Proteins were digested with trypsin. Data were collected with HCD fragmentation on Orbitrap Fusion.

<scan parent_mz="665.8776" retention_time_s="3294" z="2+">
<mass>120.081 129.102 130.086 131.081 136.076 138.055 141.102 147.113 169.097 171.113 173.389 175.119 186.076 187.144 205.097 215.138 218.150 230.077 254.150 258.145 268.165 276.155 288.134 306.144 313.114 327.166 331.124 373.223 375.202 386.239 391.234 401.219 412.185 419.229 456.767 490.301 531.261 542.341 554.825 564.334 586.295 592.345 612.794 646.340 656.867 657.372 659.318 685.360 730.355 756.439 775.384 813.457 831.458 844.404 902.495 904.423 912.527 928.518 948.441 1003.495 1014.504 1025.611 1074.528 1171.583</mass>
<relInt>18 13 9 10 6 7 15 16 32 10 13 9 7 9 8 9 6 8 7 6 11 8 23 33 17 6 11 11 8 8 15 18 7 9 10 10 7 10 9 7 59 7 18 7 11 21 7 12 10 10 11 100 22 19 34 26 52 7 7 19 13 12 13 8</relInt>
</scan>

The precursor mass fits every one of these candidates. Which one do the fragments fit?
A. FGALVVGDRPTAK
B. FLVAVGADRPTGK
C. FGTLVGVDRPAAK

C, FGTLVGVDRPAAK. Matches (b and y ions) = 4 for A, 3 for B and 14 for C.

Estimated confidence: 99%
Labelled peaks: 147.113 [y1]; 218.150 [y2]; 386.239 [y4]; 542.341 [y5]; 657.372 [y6]; 756.439 [y7]; 813.457 [y8]; 912.527 [y9]; 456.767 [y9^2]; 1025.611 [y10]; 592.345 [y12^2]; 205.097 [b2]; 306.144 [b3]; 419.229 [b4]; 129.102 [y1-H2O]; 130.086 [y1-NH3]; 554.825 [y11-H2O^2]; 288.134 [b3-H2O]; 401.219 [b4-H2O]; 391.234 [a4]; 656.867 [precursor-H2O^2]; 141.102 [int(PA-CO)]; 169.097 [int(PA)]; 187.144 [int(TL-CO)]; 215.138 [int(TL)]; 120.081 [imm. F]